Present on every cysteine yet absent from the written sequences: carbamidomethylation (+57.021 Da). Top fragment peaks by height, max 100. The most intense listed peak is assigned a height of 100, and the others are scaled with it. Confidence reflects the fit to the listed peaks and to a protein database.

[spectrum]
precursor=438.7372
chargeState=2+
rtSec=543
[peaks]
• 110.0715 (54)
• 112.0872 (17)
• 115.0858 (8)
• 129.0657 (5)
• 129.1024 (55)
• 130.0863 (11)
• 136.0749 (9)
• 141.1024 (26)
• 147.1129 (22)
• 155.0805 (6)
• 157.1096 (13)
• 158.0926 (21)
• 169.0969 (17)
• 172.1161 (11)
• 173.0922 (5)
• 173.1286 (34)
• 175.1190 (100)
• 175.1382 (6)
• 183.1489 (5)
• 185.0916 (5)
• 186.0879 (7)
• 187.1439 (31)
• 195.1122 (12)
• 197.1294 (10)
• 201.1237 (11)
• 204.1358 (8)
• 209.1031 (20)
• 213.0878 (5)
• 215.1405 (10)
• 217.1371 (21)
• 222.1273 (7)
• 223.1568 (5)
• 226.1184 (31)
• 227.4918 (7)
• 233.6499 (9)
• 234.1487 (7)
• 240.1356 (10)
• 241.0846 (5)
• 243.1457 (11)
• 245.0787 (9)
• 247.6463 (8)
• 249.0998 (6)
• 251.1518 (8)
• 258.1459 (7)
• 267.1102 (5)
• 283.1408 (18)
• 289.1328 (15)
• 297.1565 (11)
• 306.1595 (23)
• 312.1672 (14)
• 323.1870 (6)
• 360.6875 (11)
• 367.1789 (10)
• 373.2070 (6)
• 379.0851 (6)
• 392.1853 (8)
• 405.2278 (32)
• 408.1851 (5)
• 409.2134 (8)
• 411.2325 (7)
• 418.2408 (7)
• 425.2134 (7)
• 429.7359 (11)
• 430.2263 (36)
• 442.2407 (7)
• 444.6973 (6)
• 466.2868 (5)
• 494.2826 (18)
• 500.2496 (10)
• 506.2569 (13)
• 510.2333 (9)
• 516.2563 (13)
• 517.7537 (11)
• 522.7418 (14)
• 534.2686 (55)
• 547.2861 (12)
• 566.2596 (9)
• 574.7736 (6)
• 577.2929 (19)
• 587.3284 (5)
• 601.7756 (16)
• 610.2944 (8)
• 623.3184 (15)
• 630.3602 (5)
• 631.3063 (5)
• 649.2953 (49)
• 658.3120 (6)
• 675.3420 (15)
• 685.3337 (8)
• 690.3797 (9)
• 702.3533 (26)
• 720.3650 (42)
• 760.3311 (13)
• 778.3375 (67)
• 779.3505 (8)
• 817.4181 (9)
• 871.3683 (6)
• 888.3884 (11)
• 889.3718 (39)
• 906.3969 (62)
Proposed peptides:
1. RPLGYDR 95%
Monoisotopic mass: 875.4613 Da
Precursor error: -1.7 ppm
Backbone bonds with an ion: 5 of 6
Observed mass: 875.460 Da
Order not fixed by the main ion series: G4-Y5
Peak identities: 112.0872 [immonium R-NH3], 136.0749 [immonium Y], 157.1096 [y1-H2O], 158.0926 [y1-NH3], 175.1190 [y1], 312.1672 [y5²⁺], 360.6875 [y6²⁺], 429.7359 [prec-H2O²⁺], 430.2263 [prec-NH3²⁺], 510.2333 [y4], 587.3284 [b5], 623.3184 [y5], 685.3337 [b6-NH3], 702.3533 [b6], 720.3650 [y6]

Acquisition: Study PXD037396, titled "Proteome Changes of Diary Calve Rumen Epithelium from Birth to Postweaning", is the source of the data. Sample organism: Bos taurus. Conditions of this sample: strain: Holstein; material: rumen epithelium. Digestion: trypsin. Data were collected with HCD fragmentation on Q Exactive HF.